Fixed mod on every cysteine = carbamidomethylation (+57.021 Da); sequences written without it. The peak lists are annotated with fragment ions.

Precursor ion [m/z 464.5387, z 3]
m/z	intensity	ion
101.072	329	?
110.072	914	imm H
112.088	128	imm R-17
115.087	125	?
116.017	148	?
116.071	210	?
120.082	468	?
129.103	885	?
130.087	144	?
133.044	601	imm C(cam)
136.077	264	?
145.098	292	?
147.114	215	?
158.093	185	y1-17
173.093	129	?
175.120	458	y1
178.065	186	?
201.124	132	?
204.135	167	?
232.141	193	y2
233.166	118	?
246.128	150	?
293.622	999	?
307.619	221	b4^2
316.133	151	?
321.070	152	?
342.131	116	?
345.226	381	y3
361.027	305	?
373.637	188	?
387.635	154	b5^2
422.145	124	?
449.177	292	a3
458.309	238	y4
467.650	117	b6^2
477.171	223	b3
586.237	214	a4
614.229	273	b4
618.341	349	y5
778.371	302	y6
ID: RCCHCCLLGR - 99%
Mods: only the fixed ones
Elemental formula: C52H90N22O15S4
Monoisotopic mass: 1390.5839 Da
Precursor error: +7.5 ppm
Share of listed intensity explained: 47%
Cleavages seen: 7 of 9
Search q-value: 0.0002
Protein match: Fibulin-1 (FBLN1, A0A3Q2GXX5)
Location: 107-116
Species: Equus caballus
Precursor neutral mass: 1390.594 Da

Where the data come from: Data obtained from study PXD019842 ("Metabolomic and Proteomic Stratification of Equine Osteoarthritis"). The sample was sourced from Equus caballus. The sample: material: synovial fluid; extract: ProteoMiner depleted. Protease: trypsin. Note that the instrument was Q Exactive.